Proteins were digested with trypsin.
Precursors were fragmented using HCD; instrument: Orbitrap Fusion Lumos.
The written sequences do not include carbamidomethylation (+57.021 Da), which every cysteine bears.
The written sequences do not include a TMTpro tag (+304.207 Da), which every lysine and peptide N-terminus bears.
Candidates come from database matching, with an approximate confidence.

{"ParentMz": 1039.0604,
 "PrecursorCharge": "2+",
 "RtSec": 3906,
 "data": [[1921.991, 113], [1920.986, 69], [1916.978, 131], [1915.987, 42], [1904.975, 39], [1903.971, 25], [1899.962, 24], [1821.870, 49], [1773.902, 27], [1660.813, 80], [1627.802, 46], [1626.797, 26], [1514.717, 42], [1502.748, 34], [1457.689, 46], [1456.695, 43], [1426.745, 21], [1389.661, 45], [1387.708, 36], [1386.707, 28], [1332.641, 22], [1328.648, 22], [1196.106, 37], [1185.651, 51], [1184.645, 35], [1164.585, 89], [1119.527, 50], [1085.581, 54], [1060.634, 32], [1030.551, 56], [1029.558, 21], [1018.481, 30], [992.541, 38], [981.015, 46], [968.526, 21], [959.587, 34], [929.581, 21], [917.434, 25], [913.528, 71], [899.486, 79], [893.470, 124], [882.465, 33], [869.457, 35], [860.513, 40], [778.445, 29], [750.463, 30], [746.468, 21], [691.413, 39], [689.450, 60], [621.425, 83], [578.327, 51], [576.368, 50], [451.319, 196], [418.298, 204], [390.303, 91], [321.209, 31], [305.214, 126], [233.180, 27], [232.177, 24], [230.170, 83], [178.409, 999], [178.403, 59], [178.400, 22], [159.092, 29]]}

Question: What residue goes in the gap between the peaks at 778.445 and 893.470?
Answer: The distance between the peaks is 115.025, which fits the residue mass of aspartate (D), 115.027.

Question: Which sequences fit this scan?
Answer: ICLSDVGDYEGIK (99%)

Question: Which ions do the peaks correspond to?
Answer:
305.21 → whole tag
390.30 → a1
418.30 → b1
451.32 → y1
578.33 → b2
621.43 → y3
691.41 → b3
750.46 → y4
778.45 → b4
893.47 → b5
913.53 → y5
992.54 → b6
1030.55 → precursor-NH3²⁺
1085.58 → y7
1164.59 → b8
1184.65 → y8
1386.71 → y10
1387.71 → y10 13C
1456.70 → b10
1457.69 → b10 13C
1626.80 → b12
1627.80 → b12 13C

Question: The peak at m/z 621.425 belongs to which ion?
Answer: m/z 621.425 is labelled y3, which refers to the last 3 residues (GIK), charge 1+.

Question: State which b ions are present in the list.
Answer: b1, b2, b3, b4, b5, b6, b8, b10 and b12.